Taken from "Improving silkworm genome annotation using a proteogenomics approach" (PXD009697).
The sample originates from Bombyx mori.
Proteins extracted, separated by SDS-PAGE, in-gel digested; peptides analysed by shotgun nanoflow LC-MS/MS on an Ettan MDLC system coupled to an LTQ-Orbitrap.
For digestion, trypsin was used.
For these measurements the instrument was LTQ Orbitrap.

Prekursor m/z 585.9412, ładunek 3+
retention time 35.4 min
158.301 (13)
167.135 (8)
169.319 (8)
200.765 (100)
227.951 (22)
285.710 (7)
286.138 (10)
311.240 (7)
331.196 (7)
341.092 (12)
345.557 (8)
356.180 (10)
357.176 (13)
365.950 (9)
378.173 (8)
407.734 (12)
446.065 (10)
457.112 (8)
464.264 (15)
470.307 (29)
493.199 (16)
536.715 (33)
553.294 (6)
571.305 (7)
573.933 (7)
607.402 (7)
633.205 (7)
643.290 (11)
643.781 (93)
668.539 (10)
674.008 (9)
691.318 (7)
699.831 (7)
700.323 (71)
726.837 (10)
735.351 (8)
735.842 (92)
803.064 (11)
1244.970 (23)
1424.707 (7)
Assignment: DGLALTLSN(deam)DVHGN(deam)DGR
Estimated confidence: high, 85%
Molecular formula: C71H114N22O30
Theoretical neutral mass: 1754.8071 Da
Intensity explained: 48%
Bond coverage: 7 of 16
Interpreted peaks:
158.301 (13) = ?
167.135 (8) = ?
169.319 (8) = ?
200.765 (100) = ?
227.951 (22) = ?
285.710 (7) = ?
286.138 (10) = b3
311.240 (7) = ?
331.196 (7) = ?
341.092 (12) = ?
345.557 (8) = ?
356.180 (10) = ?
357.176 (13) = b4
365.950 (9) = ?
378.173 (8) = y7(2+)
407.734 (12) = ?
446.065 (10) = ?
457.112 (8) = ?
464.264 (15) = ?
470.307 (29) = ?
493.199 (16) = y9(2+)
536.715 (33) = y10(2+)
553.294 (6) = b6-H2O
571.305 (7) = b6
573.933 (7) = ?
607.402 (7) = ?
633.205 (7) = ?
643.290 (11) = ?
643.781 (93) = y12(2+)
668.539 (10) = ?
674.008 (9) = ?
691.318 (7) = y13-H2O(2+)
699.831 (7) = ?
700.323 (71) = y13(2+)
726.837 (10) = y14-H2O(2+)
735.351 (8) = ?
735.842 (92) = y14(2+)
803.064 (11) = ?
1244.970 (23) = ?
1424.707 (7) = ?